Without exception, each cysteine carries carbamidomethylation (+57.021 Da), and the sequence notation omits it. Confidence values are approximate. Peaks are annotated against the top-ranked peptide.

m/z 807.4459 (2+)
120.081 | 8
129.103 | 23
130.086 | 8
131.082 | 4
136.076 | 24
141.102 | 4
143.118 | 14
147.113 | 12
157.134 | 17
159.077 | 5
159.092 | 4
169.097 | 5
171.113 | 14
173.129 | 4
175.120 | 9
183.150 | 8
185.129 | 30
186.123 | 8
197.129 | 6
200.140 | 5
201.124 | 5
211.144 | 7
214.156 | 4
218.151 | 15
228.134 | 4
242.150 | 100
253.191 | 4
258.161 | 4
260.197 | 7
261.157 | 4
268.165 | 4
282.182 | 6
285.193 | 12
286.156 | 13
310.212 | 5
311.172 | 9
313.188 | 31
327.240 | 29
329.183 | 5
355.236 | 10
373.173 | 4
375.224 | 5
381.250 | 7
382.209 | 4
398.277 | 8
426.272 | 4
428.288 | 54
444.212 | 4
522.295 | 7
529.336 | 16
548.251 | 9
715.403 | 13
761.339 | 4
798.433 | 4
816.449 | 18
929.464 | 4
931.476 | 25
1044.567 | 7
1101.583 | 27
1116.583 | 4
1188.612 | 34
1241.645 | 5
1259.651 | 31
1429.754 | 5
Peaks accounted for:
y1 147.113
y2 218.151
y4 428.288
y5 529.336
y7 715.403
y8 816.449
y9 931.476
y10 1044.567
y11 1101.583
y12 1188.612
y13 1259.651
y15 1429.754
b2 185.129
b3 242.150
b4 355.236
b5 426.272
b9 798.433
y1-H2O 129.103
y1-NH3 130.086
y2-H2O 200.140
y2-NH3 201.124
y13-H2O 1241.645
a2 157.134
a3 214.156
a4 327.240
a5 398.277
internal AS-CO 131.082
internal GL-CO 143.118
internal AS 159.077
internal GL 171.113
internal PI-CO 183.150
internal PI 211.144
internal PIA 282.182
internal AGLA 313.188
internal GLAS 329.183
internal SGLD 373.173
Peptide: IAGLASGLDTGETPIAK
Confidence: 0.99
Chemical formula: C70H120N18O25
Theoretical neutral mass: 1612.8672 Da
Mass error: +6.2 ppm
Cleavages seen: 13 of 16
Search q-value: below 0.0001
Neutral mass: 1612.877 Da
Stretches of unproven order: I1-A2, G11-E12, P14-I15

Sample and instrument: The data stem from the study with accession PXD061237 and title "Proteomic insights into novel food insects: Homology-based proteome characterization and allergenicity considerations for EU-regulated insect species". Six edible insect species were profiled by nanoflow LC-MS/MS to build homology-based protein databases and detect allergens. The design compares species rather than treatments. The proteins were cleaved with trypsin. Acquired on Q Exactive HF.